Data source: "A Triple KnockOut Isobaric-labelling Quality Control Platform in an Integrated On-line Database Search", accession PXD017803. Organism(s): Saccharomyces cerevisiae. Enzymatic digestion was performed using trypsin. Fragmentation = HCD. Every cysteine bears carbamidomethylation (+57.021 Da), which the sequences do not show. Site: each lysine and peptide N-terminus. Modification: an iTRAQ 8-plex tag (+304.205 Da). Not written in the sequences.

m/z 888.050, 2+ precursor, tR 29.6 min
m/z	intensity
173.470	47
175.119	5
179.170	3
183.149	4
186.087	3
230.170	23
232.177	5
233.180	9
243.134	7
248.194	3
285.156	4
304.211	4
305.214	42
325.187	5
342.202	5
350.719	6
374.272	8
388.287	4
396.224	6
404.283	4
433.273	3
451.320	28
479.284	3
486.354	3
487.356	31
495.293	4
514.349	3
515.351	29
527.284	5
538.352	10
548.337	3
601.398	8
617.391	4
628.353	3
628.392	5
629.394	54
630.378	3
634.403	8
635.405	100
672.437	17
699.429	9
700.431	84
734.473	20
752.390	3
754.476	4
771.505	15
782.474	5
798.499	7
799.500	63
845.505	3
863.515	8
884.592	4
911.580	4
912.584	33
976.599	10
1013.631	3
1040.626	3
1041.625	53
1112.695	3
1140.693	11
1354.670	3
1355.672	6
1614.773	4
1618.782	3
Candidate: PINAVIEVPSK (0.99)
Chemical formula: C67[13C]14H139N19[15N]2O22 | Monoisotopic mass: 1774.0814 Da | Matched intensity: 75% | Bond coverage: 9 of 10 | Protein match: Protein SCP160 (SCP160, P06105) | Taxon: Saccharomyces cerevisiae | Neutral mass: 1774.085 Da | Residues the ladder does not order: P1-I2
Marked peaks: 635.405 y_3 | 700.431 b_4 | 799.500 b_5 | 629.394 b_3 | 1041.625 b_7 | 305.214 intact tag | 912.584 b_6 | 487.356 a_2 | 515.351 b_2 | 451.320 y_1 | 734.473 y_4 | 672.437 a_4 | 771.505 a_5 | 1140.693 b_8 | 538.352 y_2 | 976.599 y_6 | 374.272 a_1 | 601.398 a_3 | 863.515 y_5 | 243.134 IE internal | 342.202 VIE internal | 782.474 b_5-NH3 | 617.391 y_3-H2O | 285.156 NAV internal | 884.592 a_6 | 186.087 NA internal | 1112.695 a_8 | 845.505 y_5-H2O | 1013.631 a_7